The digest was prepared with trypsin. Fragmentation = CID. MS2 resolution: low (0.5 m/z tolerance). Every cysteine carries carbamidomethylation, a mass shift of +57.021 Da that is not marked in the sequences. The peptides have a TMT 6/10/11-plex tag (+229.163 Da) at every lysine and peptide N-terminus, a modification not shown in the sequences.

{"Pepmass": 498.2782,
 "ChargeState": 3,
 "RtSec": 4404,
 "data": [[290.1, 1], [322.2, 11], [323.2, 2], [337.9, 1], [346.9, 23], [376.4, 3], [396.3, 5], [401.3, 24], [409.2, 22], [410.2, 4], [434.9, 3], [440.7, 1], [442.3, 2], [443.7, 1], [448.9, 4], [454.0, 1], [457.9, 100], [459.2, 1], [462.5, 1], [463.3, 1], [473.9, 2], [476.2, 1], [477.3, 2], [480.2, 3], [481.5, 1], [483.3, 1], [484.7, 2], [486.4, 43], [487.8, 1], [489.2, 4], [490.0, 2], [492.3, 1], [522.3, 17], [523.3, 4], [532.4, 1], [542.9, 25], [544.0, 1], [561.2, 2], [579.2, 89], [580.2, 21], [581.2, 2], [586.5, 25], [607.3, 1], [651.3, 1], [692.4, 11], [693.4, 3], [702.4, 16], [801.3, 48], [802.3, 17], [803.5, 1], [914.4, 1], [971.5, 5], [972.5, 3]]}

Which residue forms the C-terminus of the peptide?
R (arginine).

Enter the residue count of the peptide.
The peptide has 11 residues.

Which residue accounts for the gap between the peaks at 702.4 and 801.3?
Gap 98.9: valine (V), residue mass 99.1.

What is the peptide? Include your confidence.
EDLDVLGLSFR (99%)

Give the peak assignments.
| m/z | ion |
|---|---|
| 322.2 | y2 |
| 346.9 | y6++ |
| 396.3 | y7++ |
| 401.3 | b5++ |
| 409.2 | y3 |
| 410.2 | y3 isotope |
| 448.9 | b6-H2O++ |
| 457.9 | b6++ |
| 486.4 | b7++ |
| 522.3 | y4 |
| 523.3 | y4 isotope |
| 542.9 | b8++ |
| 561.2 | y5-H2O |
| 579.2 | y5 |
| 580.2 | y5 isotope |
| 586.5 | b9++ |
| 692.4 | y6 |
| 693.4 | y6 isotope |
| 702.4 | b4 |
| 801.3 | b5 |
| 802.3 | b5 isotope |
| 971.5 | b7 |
| 972.5 | b7 isotope |

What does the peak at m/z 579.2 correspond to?
What appears at m/z 579.2 is y5, namely the last 5 residues (GLSFR), charge 1+.

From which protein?
Beta-arrestin-2 (ARRB2, P32121), residues 67 to 77.

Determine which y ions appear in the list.
y2, y3, y4, y5, y6 and y7.